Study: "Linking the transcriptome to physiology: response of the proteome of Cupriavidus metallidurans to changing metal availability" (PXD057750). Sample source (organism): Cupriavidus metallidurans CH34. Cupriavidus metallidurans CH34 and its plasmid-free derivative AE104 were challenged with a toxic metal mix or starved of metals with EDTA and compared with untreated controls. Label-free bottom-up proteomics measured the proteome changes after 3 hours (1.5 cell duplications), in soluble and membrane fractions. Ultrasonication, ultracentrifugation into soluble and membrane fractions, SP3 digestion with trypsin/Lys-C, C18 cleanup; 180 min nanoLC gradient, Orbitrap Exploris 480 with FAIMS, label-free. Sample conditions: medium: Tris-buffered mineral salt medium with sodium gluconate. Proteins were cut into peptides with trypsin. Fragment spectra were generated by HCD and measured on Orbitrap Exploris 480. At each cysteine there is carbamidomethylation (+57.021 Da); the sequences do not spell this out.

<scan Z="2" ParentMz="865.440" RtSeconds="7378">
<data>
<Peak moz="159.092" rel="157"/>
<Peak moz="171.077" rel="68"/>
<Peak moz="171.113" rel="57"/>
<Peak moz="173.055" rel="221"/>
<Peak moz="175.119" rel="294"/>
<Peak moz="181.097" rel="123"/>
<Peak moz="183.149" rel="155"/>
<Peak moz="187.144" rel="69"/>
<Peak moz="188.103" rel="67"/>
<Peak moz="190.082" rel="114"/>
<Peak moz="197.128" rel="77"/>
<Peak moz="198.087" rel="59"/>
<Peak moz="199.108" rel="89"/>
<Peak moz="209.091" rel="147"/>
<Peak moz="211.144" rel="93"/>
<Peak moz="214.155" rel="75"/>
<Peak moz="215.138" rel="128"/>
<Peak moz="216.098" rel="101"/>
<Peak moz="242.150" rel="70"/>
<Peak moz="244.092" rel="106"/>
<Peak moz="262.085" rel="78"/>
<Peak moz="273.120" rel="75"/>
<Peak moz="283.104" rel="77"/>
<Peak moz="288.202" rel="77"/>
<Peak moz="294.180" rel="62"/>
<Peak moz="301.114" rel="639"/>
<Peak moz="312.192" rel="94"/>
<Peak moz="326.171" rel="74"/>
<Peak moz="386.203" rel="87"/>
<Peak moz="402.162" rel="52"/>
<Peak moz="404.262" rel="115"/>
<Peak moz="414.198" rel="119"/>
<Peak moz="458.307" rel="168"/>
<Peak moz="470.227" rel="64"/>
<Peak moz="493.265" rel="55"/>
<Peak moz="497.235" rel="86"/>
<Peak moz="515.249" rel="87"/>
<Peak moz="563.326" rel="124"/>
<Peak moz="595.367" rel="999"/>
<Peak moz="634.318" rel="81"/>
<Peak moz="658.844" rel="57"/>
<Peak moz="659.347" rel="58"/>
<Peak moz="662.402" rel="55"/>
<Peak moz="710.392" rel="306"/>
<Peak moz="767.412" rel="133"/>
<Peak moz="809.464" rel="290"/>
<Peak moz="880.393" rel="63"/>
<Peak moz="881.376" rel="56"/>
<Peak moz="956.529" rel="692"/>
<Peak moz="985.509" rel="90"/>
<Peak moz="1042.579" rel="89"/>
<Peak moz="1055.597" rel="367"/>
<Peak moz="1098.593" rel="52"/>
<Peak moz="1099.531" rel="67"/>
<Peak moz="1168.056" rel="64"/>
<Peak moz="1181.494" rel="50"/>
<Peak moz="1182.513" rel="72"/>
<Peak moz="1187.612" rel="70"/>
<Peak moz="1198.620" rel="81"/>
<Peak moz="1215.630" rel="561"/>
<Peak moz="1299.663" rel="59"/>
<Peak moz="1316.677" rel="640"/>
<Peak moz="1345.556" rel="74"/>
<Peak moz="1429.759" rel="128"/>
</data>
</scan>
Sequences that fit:
#1 GDQLTCVFVDHGLLR (near certain)
Modifications: only the fixed ones; Monoisotopic mass: 1728.8617 Da; Explained intensity: 70%; Source protein: GMP synthase [glutamine-hydrolyzing] (guaA, Q1LND0); Residues: 247-261; Measured neutral mass: 1728.865 Da; Order taken from the database: G1-D2, G12-L13
Assigned peaks: 171.113 [internal-GL], 173.055 [b2], 175.119 [y1], 187.144 [internal-LT-CO], 197.128 [internal-LT-H2O], 214.155 [internal-QL-CO], 215.138 [internal-LT], 216.098 [internal-DQ-CO], 242.150 [internal-QL], 244.092 [internal-DQ], 262.085 [internal-TC], 273.120 [a3], 283.104 [b3-H2O], 288.202 [y2], 301.114 [b3], 386.203 [a4], 414.198 [b4], 458.307 [y4], 497.235 [b5-H2O], 515.249 [b5], 595.367 [y5], 658.844 [y11²⁺], 659.347 [y11²⁺+i], 710.392 [y6], 809.464 [y7], 956.529 [y8], 1055.597 [y9], 1215.630 [y10], 1316.677 [y11], 1429.759 [y12]